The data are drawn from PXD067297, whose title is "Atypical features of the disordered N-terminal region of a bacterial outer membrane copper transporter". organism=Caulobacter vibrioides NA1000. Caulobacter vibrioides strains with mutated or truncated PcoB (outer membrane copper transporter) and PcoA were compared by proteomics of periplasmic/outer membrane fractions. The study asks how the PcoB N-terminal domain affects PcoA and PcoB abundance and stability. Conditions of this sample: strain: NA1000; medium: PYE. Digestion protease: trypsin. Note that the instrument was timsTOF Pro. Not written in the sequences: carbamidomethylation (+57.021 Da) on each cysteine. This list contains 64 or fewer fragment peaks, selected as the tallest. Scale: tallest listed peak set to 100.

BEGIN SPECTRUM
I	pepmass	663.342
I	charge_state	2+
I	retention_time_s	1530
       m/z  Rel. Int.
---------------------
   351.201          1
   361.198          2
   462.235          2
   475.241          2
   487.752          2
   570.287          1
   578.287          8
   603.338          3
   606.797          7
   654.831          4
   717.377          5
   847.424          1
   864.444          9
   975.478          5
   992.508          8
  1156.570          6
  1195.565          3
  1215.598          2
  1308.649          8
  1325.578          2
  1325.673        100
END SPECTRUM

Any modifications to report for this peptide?
Negative.

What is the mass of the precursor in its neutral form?
1324.669 Da, which is the difference m/z − 1.00728 multiplied by 2.

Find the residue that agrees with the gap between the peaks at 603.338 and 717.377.
The spacing of 114.039 matches asparagine (N), whose residue mass is 114.043.

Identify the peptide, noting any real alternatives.
LGYQFNKNWR
How sure: 0.99

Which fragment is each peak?
y2 at 361.198 | b4 at 462.235 | y3 at 475.241 | y8(2+) at 578.287 | y4 at 603.338 | y9(2+) at 606.797 | p-17(2+) at 654.831 | y5 at 717.377 | y6-17 at 847.424 | y6 at 864.444 | y7-17 at 975.478 | y7 at 992.508 | y9-17 at 1195.565 | p at 1325.673

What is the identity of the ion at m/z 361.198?
m/z 361.198 represents y2, namely the last 2 residues (WR), charge 1+.

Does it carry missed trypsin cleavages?
The missed-cleavage count is 1, with no cut after K7.

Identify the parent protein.
Outer membrane protein (CCNA_03609, A0A0H3CCM9), residues 71 to 80.

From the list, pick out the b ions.
b4.